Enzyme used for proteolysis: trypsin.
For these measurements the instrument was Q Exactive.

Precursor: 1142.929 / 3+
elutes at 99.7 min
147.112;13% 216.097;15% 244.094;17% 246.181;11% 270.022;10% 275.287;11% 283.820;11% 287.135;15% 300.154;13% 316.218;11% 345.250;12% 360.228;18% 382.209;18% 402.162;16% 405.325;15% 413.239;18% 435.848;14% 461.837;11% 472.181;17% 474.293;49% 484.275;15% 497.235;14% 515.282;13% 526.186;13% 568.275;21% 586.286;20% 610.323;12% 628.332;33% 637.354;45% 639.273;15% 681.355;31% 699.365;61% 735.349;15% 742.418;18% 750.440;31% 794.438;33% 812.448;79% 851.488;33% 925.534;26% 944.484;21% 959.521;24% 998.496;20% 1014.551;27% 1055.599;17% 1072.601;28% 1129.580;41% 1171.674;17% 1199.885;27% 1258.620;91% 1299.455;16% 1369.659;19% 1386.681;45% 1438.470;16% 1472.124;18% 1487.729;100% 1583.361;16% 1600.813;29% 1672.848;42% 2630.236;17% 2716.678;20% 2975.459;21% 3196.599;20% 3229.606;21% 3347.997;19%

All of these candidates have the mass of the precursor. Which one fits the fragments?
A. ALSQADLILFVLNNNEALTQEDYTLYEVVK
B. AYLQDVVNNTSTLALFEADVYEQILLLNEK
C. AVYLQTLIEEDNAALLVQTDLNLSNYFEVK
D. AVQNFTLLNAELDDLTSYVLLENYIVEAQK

The answer is A. Count the b and y ions that match: 19 for A, 1 for B, 2 for C and 1 for D.

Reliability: 99%
Annotated peaks: 147.112 = y1, 216.097 = internal SQ, 244.094 = internal NE, 246.181 = y2, 287.135 = internal SQA, 300.154 = internal ADL, 345.250 = y3, 360.228 = internal LFV, 382.209 = b4-H2O, 402.162 = internal SQAD, 413.239 = internal ADLI, 472.181 = internal NNNE, 474.293 = y4, 568.275 = b6-H2O, 586.286 = b6, 637.354 = y5, 681.355 = b7-H2O, 699.365 = b7, 750.440 = y6, 794.438 = b8-H2O, 812.448 = b8, 851.488 = y7, 925.534 = b9, 1014.551 = y8, 1072.601 = b10, 1129.580 = y9, 1171.674 = b11, 1258.620 = y10, 1369.659 = y11-NH3, 1386.681 = y11, 1487.729 = y12, 1600.813 = y13